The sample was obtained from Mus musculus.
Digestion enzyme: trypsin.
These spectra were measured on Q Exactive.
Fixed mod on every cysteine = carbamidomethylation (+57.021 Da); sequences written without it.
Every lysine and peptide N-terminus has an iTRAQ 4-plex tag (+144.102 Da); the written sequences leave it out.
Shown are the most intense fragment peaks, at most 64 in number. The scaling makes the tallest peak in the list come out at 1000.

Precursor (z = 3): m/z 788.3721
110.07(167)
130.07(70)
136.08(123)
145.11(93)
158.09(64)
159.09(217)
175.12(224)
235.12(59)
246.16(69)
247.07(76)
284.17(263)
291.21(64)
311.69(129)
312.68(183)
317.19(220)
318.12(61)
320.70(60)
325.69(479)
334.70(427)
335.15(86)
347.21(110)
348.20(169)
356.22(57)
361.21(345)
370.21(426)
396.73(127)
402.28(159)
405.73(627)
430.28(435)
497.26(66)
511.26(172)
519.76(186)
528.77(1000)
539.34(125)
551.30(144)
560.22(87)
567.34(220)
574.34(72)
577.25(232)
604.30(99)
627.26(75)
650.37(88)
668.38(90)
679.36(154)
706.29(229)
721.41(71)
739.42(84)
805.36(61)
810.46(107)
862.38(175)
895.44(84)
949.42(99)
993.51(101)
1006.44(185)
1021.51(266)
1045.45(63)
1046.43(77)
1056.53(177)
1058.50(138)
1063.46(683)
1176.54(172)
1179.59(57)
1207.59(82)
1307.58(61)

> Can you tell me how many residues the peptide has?
21 residues long.

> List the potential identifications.
TAIHTAAMDMLGGSGVENQCR [confident]

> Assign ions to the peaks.
110.07 [Imm-H]; 145.11 [whole tag]; 158.09 [y1-NH3]; 175.12 [y1]; 246.16 [b1]; 247.07 [int. MD]; 284.17 [b4++]; 317.19 [b2]; 318.12 [y2-NH3]; 325.69 [b5-H2O++]; 334.70 [b5++]; 335.15 [y2]; 361.21 [b6-H2O++]; 370.21 [b6++]; 396.73 [b7-H2O++]; 402.28 [a3]; 405.73 [b7++]; 430.28 [b3]; 519.76 [b9-H2O++]; 528.77 [b9++]; 539.34 [a4]; 560.22 [y4-NH3]; 567.34 [b4]; 577.25 [y4]; 650.37 [b5-H2O]; 668.38 [b5]; 706.29 [y5]; 721.41 [b6-H2O]; 739.42 [b6]; 805.36 [y6]; 810.46 [b7]; 862.38 [y7]; 949.42 [y8]; 1006.44 [y9]; 1045.45 [y10-H2O]; 1046.43 [y10-NH3]; 1056.53 [b9]; 1063.46 [y10]; 1176.54 [y11]; 1307.58 [y12]

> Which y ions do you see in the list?
y1, y2, y4, y5, y6, y7, y8, y9, y10, y11 and y12.

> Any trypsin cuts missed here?
Count: 0.

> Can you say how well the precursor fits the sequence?
Calculation gives m/z 788.3723, hence an error of -0.2 ppm.

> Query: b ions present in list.
b1, b2, b3, b4, b5, b6, b7 and b9.